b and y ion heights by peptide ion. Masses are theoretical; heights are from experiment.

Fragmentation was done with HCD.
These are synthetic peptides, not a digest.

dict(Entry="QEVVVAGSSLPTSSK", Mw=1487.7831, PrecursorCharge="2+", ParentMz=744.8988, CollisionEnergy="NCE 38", mz_values=[147.113, 234.145, 258.108, 321.177, 357.177, 422.225, 456.245, 519.277, 632.361, 719.393, 806.425, 863.447, 934.484, 1033.552, 1132.621], intensity_values=[5, 7, 44, 20, 38, 8, 8, 100, 7, 4, 4, 12, 15, 9, 4], label=["y1", "y2", "b2", "y3", "b3", "y4", "b4", "y5", "y6", "y7", "y8", "y9", "y10", "y11", "y12"])

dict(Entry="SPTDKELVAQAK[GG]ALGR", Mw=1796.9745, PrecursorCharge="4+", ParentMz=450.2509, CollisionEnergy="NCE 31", mz_values=[175.119, 185.092, 232.140, 286.140, 329.656, 329.703, 345.224, 365.222, 386.198, 401.167, 416.262, 429.251, 464.770, 471.251, 514.304, 529.262, 535.280, 538.637, 570.988, 658.304, 658.399, 729.437, 771.388, 857.495, 870.457, 928.532, 941.494], intensity_values=[8, 16, 36, 4, 4, 11, 50, 9, 6, 4, 100, 4, 12, 3, 8, 6, 6, 5, 3, 8, 19, 34, 17, 7, 7, 4, 6], label=["y1", "b2", "y2", "b3", "b6^2", "y5^2", "y3", "y6^2", "b7^2", "b4", "y4", "y7^2", "y8^2", "b9^2", "y9^2", "b5", "b10^2", "y14^3", "y15^3", "b6", "y5", "y6", "b7", "y7", "b8", "y8", "b9"])

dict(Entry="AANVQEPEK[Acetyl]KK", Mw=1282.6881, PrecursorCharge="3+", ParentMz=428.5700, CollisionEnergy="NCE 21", mz_values=[143.081, 257.124, 336.208, 356.193, 400.729, 464.759, 514.293, 571.314, 606.833, 671.409, 800.451, 928.510], intensity_values=[18, 4, 5, 2, 1, 14, 19, 100, 27, 7, 3, 3], label=["b2", "b3", "y5^2", "b4", "y6^2", "y7^2", "y8^2", "y9^2", "y10^2", "y5", "y6", "y7"])

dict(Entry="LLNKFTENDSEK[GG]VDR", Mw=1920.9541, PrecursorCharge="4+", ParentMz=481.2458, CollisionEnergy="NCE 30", mz_values=[175.119, 227.175, 290.146, 316.180, 341.218, 380.701, 389.214, 424.217, 481.731, 527.922, 538.275, 538.752, 565.936, 603.631, 616.382, 631.352, 653.797, 717.429, 727.331, 760.395, 791.379, 846.472, 847.427, 848.400, 962.454, 1075.542, 1076.497, 1205.539, 1306.587], intensity_values=[43, 30, 55, 18, 4, 4, 100, 27, 15, 27, 3, 12, 37, 34, 4, 59, 16, 4, 22, 33, 31, 3, 33, 30, 19, 2, 10, 5, 3], label=["y1", "b2", "y2", "y4^2", "b3", "y5^2", "y3", "y6^2", "y7^2", "y12^3", "b9^2", "y8^2", "y13^3", "y14^3", "b5", "y4", "y10^2", "b6", "y11^2", "y5", "y12^2", "b7", "y6", "y13^2", "y7", "b9", "y8", "y9", "y10"])

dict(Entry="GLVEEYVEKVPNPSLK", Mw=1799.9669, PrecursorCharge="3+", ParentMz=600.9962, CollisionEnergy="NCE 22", mz_values=[171.113, 270.181, 328.192, 399.224, 441.774, 444.282, 506.295, 524.271, 528.266, 555.830, 573.806, 637.361, 655.377, 691.330, 701.882, 754.446, 766.404, 790.398, 815.938, 919.441, 1047.536, 1146.604], intensity_values=[25, 13, 10, 3, 1, 2, 2, 11, 2, 4, 5, 10, 34, 2, 21, 2, 78, 2, 100, 3, 4, 2], label=["b2", "b3", "y6^2", "b4", "y8^2", "y4", "y9^2", "b9^2", "b5", "y10^2", "b10^2", "y11^2", "y6", "b6", "y12^2", "y7", "y13^2", "b7", "y14^2", "b8", "b9", "b10"])

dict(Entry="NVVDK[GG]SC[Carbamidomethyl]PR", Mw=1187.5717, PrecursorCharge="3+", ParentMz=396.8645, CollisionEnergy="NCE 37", mz_values=[175.119, 214.119, 272.172, 381.190, 428.214, 432.202, 519.234, 537.772, 761.372, 876.399, 1014.467], intensity_values=[76, 24, 47, 5, 3, 27, 100, 13, 18, 18, 10], label=["y1", "b2", "y2", "y5^2", "b4", "y3", "y4", "y8^2", "y5", "y6", "b8"])

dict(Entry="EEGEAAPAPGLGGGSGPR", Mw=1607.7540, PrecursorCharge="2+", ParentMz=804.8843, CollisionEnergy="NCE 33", mz_values=[259.092, 316.114, 329.193, 427.728, 445.157, 463.246, 511.773, 516.194, 530.268, 547.291, 587.290, 700.374, 757.395, 854.448, 925.485, 1022.538, 1093.575, 1164.612, 1350.676], intensity_values=[5, 6, 1, 15, 2, 1, 2, 3, 2, 1, 7, 2, 4, 37, 6, 100, 14, 8, 1], label=["b2", "b3", "y3", "y10^2", "b4", "y11^2", "y12^2", "b5", "y6", "y13^2", "y7", "y8", "y9", "y10", "y11", "y12", "y13", "y14", "y16"])

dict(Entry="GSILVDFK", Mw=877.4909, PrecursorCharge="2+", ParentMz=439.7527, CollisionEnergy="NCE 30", mz_values=[145.061, 147.113, 258.145, 294.181, 311.184, 367.726, 371.229, 409.208, 508.277, 621.361, 734.445], intensity_values=[10, 14, 10, 67, 1, 3, 2, 29, 56, 100, 19], label=["b2", "y1", "b3", "y2", "y5^2", "y6^2", "b4", "y3", "y4", "y5", "y6"])

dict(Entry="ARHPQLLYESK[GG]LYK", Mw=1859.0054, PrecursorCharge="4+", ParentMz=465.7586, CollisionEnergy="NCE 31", mz_values=[147.113, 183.106, 228.146, 295.662, 310.176, 333.203, 352.204, 365.204, 376.719, 408.746, 423.260, 462.257, 479.925, 490.277, 499.277, 554.799, 590.316, 598.315, 665.398, 703.400, 719.383, 752.430, 816.484, 881.473, 979.547, 1044.536, 1108.590], intensity_values=[40, 2, 19, 60, 58, 1, 100, 52, 4, 91, 38, 3, 1, 37, 1, 27, 25, 12, 15, 28, 3, 22, 33, 6, 7, 3, 3], label=["y1", "b3^2", "b2", "b5^2", "y2", "y4^2", "b6^2", "b3", "y5^2", "b7^2", "y3", "b4", "b11^3", "b8^2", "y11^3", "b9^2", "b5", "b10^2", "y4", "b6", "b11^2", "y5", "b7", "y6", "b8", "y7", "b9"])

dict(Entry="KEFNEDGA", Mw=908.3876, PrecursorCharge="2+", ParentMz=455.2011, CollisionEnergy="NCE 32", mz_values=[147.076, 258.145, 405.213, 519.256, 648.299, 763.326], intensity_values=[100, 15, 35, 20, 30, 38], label=["y2", "b2", "b3", "b4", "b5", "b6"])

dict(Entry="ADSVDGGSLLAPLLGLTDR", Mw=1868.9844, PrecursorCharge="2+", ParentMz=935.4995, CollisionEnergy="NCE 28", mz_values=[175.119, 187.071, 274.103, 290.146, 373.172, 391.194, 488.199, 504.278, 545.220, 561.299, 602.242, 674.383, 689.274, 787.467, 802.358, 884.520, 915.442, 955.557, 986.479, 1068.641, 1181.725, 1268.757, 1325.779, 1382.800, 1497.827], intensity_values=[5, 2, 8, 2, 3, 7, 6, 2, 1, 20, 4, 7, 6, 2, 8, 100, 9, 70, 8, 45, 15, 9, 6, 10, 9], label=["y1", "b2", "b3", "y2", "b4", "y3", "b5", "y4", "b6", "y5", "b7", "y6", "b8", "y7", "b9", "y8", "b10", "y9", "b11", "y10", "y11", "y12", "y13", "y14", "y15"])